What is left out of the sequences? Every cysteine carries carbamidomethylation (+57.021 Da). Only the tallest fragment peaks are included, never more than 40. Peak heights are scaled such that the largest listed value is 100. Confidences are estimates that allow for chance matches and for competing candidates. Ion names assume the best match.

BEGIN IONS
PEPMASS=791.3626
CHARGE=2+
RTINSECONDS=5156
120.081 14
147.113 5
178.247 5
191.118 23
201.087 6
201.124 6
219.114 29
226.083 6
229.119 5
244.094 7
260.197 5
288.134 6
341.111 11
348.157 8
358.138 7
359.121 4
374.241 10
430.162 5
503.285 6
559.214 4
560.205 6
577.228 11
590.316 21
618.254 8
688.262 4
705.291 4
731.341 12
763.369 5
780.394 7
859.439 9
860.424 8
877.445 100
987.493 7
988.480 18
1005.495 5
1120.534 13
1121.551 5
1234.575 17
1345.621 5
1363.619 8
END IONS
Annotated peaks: y1 +K = 147.11 | y2 +I = 260.20 | y3 +N = 374.24 | y4 +E = 503.29 | y5 +S = 590.32 | y6 +W[Trp->Kynurenin] = 780.39 | y7 +P = 877.45 | y9 +DQ = 1120.53 | y10 +N = 1234.58 | y11 +E = 1363.62 | b2 +FA = 219.11 | b3 +E = 348.16 | b5 +ND = 577.23 | b6 +Q = 705.29 | y6-NH3 = 763.37 | y7-H2O = 859.44 | y7-NH3 = 860.42 | y8-H2O = 987.49 | y8-NH3 = 988.48 | b5-H2O = 559.21 | b5-NH3 = 560.21 | b6-NH3 = 688.26 | a2 = 191.12 | int(AE) = 201.09 | int(EN-H2O) = 226.08 | int(EN) = 244.09 | int(PW[Trp->Kynurenin]) = 288.13 | int(END-H2O) = 341.11 | int(NDQ) = 358.14 | int(END) = 359.12 | int(PW[Trp->Kynurenin]SEN) = 618.25 | int(PW[Trp->Kynurenin]SENI) = 731.34 | imm(F) = 120.08
Ranking:
* FAENDQPW[Trp->Kynurenin]SENIK, 0.90
Formula: C69H100N18O25; Monoisotopic mass: 1580.7107 Da; Share of listed intensity explained: 92%; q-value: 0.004; From protein: Vitellogenin-6 (vit-6, P18948); Location: 137-149

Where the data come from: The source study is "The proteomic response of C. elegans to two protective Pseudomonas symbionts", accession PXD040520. This one is from Caenorhabditis elegans. Conditions of this sample: material: whole body; genotype: wild type; treatment: Pseudomonas lurida MYb11; time: 12 h post L4 (young adult); medium: peptone-free medium plates. The protease used was trypsin. Mass spectrometer Orbitrap Fusion Lumos, fragmentation HCD.